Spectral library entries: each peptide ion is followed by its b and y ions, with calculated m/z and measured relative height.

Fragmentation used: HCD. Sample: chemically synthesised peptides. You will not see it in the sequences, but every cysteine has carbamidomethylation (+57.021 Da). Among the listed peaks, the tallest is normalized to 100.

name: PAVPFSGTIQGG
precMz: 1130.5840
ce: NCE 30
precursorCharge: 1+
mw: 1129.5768
peaks:
  169.097: 7  # b_2
  268.166: 9  # b_3
  365.218: 5  # b_4
  512.287: 7  # b_5
  619.305: 13  # y_7
  656.340: 3  # b_7
  863.426: 100  # y_9
  962.494: 9  # y_10

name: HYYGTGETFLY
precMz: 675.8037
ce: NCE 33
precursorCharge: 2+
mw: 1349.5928
peaks:
  182.081: 72  # y_1
  295.165: 59  # y_2
  301.130: 35  # b_2
  455.190: 15  # b_8(2+)
  464.193: 18  # b_3
  521.214: 10  # b_4
  622.262: 24  # b_5
  679.283: 23  # b_6
  808.326: 56  # b_7
  909.374: 100  # b_8
  1056.442: 71  # b_9
  1169.526: 9  # b_10

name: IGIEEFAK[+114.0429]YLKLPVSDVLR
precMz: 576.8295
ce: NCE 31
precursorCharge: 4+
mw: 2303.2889
peaks:
  171.113: 24  # b_2
  175.119: 5  # y_1
  284.197: 5  # b_3
  288.203: 11  # y_2
  295.169: 4  # y_5(2+)
  387.271: 22  # y_3
  393.229: 44  # y_7(2+)
  413.239: 6  # b_4
  449.771: 7  # y_8(2+)
  501.766: 2  # b_8(2+)
  502.298: 23  # y_4
  507.289: 1  # b_12(3+)
  513.819: 9  # y_9(2+)
  515.643: 6  # y_12(3+)
  539.323: 3  # y_13(3+)
  539.640: 11  # b_13(3+)
  542.282: 8  # b_5
  570.361: 6  # y_10(2+)
  588.345: 4  # y_14(3+)
  589.330: 100  # y_5
  631.359: 1  # y_15(3+)
  639.840: 2  # b_10(2+)
  651.893: 22  # y_11(2+)
  674.374: 6  # y_16(3+)
  688.399: 17  # y_6
  689.350: 7  # b_6
  703.888: 9  # b_11(2+)
  712.068: 8  # y_17(3+)
  731.076: 10  # y_18(3+)
  760.430: 17  # b_12(2+)
  772.962: 15  # y_12(2+)
  785.452: 81  # y_7
  808.480: 19  # y_13(2+)
  858.490: 2  # b_14(2+)
  882.014: 22  # y_14(2+)
  898.536: 15  # y_8
  946.536: 20  # y_15(2+)
  1002.525: 9  # b_8
  1011.057: 28  # y_16(2+)
  1026.631: 4  # y_9
  1139.715: 1  # y_10
  1165.589: 6  # b_9
  1278.673: 3  # b_10
  1406.768: 2  # b_11

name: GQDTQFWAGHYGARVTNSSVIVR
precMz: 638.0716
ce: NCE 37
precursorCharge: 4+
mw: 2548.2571
peaks:
  175.119: 28  # y_1
  186.087: 30  # b_2
  274.187: 3  # y_2
  301.114: 6  # b_3
  387.271: 5  # y_3
  486.340: 3  # y_4
  520.286: 10  # y_14(3+)
  539.294: 9  # y_15(3+)
  562.973: 8  # y_16(3+)
  573.372: 3  # y_5
  624.999: 8  # y_17(3+)
  629.865: 38  # y_12(2+)
  660.404: 4  # y_6
  674.022: 8  # y_18(3+)
  711.397: 69  # y_13(2+)
  774.447: 3  # y_7
  779.926: 19  # y_14(2+)
  792.389: 5  # b_22(3+)
  808.437: 68  # y_15(2+)
  843.955: 100  # y_16(2+)
  875.495: 7  # y_8
  936.995: 66  # y_17(2+)
  974.563: 7  # y_9
  1010.529: 39  # y_18(2+)
  1074.558: 8  # y_19(2+)

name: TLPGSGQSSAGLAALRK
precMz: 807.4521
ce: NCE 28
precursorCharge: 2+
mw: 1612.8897
peaks:
  147.113: 2  # y_1
  215.139: 2  # b_2
  651.860: 1  # y_14(2+)
  700.386: 100  # y_15(2+)
  728.478: 2  # y_7
  756.928: 1  # y_16(2+)
  799.515: 1  # y_8
  886.547: 2  # y_9
  973.579: 4  # y_10
  1101.637: 1  # y_11
  1158.659: 2  # y_12
  1245.691: 1  # y_13
  1302.712: 2  # y_14
  1399.765: 6  # y_15

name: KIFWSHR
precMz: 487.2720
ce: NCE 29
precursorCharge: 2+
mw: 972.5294
peaks:
  175.119: 18  # y_1
  242.186: 6  # b_2
  312.178: 2  # y_2
  366.682: 4  # y_5(2+)
  389.255: 2  # b_3
  399.210: 13  # y_3
  400.216: 2  # b_6(2+)
  423.224: 3  # y_6(2+)
  585.289: 25  # y_4
  732.358: 100  # y_5
  799.425: 2  # b_6
  845.442: 39  # y_6

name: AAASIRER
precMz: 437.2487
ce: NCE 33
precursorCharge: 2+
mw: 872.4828
peaks:
  143.081: 81  # b_2
  175.119: 100  # y_1
  214.119: 18  # b_3
  304.162: 14  # y_2
  330.693: 8  # y_5(2+)
  366.212: 29  # y_6(2+)
  401.730: 36  # y_7(2+)
  570.336: 9  # b_6
  660.379: 17  # y_5
  699.378: 23  # b_7
  731.416: 23  # y_6
  802.453: 8  # y_7